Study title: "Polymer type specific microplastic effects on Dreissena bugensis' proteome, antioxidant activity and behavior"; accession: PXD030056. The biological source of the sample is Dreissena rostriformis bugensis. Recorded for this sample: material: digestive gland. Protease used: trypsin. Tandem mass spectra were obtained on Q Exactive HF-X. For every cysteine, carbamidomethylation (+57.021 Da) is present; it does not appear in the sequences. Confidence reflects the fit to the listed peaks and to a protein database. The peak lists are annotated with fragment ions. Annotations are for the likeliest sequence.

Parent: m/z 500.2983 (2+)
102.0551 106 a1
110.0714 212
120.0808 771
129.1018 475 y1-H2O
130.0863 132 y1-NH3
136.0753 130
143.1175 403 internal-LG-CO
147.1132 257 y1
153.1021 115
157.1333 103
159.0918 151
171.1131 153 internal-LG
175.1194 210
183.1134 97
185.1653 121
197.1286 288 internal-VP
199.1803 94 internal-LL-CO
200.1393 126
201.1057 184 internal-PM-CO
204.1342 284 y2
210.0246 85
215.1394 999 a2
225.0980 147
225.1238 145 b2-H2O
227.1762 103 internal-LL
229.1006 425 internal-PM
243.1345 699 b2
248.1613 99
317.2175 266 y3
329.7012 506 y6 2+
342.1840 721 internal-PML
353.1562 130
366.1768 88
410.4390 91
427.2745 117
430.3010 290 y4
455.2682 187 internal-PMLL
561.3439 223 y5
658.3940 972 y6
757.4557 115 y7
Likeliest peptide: ELVPMLLGK (0.99)
Elemental formula: C46H82N10O12S
Theoretical neutral mass: 998.5834 Da
Mass error: -1.4 ppm
Explained intensity: 74%
From protein: GB1/RHD3-type G domain-containing protein (DPMN_096075, A0A9D4L928)
Position in protein: 288-296
Observed mass: 998.582 Da
Residues whose order the peaks leave open: E1-L2